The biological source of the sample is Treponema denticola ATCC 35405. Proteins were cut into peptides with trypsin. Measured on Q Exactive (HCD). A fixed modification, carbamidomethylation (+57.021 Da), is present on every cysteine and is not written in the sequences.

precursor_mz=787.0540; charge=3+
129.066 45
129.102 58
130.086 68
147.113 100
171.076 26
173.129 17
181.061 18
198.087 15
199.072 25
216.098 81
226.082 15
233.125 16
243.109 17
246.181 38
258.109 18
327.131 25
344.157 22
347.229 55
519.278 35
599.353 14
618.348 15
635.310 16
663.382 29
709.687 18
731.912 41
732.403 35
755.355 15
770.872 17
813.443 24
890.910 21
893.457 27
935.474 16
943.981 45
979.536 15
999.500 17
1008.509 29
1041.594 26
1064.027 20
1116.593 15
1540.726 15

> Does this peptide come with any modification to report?
No, nothing to report.

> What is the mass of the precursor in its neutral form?
The calculation (m/z − 1.00728) × 3 returns 2358.140 Da.

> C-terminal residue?
Lysine, i.e. K.

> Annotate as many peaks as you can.
147.113 (y1+); 246.181 (y2+); 347.229 (y3+); 519.278 (y5+); 618.348 (y6+); 1041.594 (y10+); 599.353 (y11++); 663.382 (y12++); 731.912 (y13++); 813.443 (y14++); 893.457 (y15++); 943.981 (y16++); 1008.509 (y17++); 216.098 (b2+); 344.157 (b3+); 129.102 (y1-H2O+); 130.086 (y1-NH3+); 935.474 (y16-NH3++); 999.500 (y17-H2O++); 1064.027 (y18-NH3++); 198.087 (b2-H2O+); 199.072 (b2-NH3+); 327.131 (b3-NH3+); 243.109 (internal NQ); 258.109 (internal QE)

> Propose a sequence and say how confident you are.
1. TNQETCYHQRPIVNVGDTVK | 99%

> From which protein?
DNA-directed RNA polymerase subunit beta (rpoB, Q73JJ7), residues 714 to 733.

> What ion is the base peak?
The peak at m/z 147.113 comes from y1+, that is, the last residue (K), charge 1+.

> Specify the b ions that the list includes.
b2 and b3.